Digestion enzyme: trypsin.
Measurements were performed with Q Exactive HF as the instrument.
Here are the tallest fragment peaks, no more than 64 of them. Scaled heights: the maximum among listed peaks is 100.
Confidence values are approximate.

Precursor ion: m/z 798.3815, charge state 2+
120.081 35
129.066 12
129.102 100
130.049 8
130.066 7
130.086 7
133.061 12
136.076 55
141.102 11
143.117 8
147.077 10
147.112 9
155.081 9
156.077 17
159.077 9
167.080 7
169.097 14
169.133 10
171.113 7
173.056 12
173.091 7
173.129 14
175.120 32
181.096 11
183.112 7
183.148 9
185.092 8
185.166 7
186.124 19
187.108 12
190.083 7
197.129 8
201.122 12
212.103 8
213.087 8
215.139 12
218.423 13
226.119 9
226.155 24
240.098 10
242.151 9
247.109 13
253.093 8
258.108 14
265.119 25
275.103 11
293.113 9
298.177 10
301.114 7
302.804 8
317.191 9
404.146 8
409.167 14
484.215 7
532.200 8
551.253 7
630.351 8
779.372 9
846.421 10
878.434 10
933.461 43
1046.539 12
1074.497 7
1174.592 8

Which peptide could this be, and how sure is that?
#1 EYEQLSSEALEAAR | 99%

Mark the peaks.
136.076: imm. Y
175.120: y(1)
265.119: a(2)
275.103: b(2)-H2O
293.113: b(2)
317.191: y(3)
404.146: b(3)-H2O
532.200: b(4)-H2O
630.351: y(6)
846.421: y(8)
933.461: y(9)
1046.539: y(10)
1174.592: y(11)

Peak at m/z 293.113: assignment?
At m/z 293.113: b(2), corresponding to the first 2 residues (EY), charge 1+.

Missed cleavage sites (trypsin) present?
No, none.

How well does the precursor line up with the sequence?
That is an error of +0.6 ppm, since the calculated m/z is 798.3810.